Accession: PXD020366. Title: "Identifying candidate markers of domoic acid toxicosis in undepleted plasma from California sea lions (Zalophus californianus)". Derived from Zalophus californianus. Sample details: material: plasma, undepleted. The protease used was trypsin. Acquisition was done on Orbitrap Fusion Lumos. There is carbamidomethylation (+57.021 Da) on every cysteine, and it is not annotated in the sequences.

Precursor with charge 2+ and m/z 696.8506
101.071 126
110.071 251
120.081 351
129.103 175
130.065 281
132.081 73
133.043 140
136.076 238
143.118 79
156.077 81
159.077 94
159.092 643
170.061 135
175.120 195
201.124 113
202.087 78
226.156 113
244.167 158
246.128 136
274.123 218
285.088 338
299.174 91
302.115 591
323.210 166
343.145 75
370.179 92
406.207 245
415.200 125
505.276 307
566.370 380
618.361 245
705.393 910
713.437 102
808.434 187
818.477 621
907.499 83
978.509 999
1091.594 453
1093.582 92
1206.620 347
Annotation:
  175.120 y1 +R
  406.207 y4 +SSG
  505.276 y5 +V
  618.361 y6 +I
  705.393 y7 +S
  818.477 y8 +L
  978.509 y9 +C
  1091.594 y10 +I
  1206.620 y11 +D
  302.115 b2 +WD
  415.200 b3 +I
  274.123 a2
  201.124 internal LS
  133.043 C(cam) immonium
  159.092 W immonium
Sequence: WDICLSIVSSGR
Certainty: 0.99
Alternatives: n/a
Elemental formula: C60H97N17O19S | Matched intensity: 61% | Bond coverage: 9 of 11 | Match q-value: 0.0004 | From protein: Complement C1q subcomponent subunit A (C1QA, A0A6P9F829) | Residues: 169-180 | Organism: Zalophus californianus | Order not fixed by the main ion series: S9-G11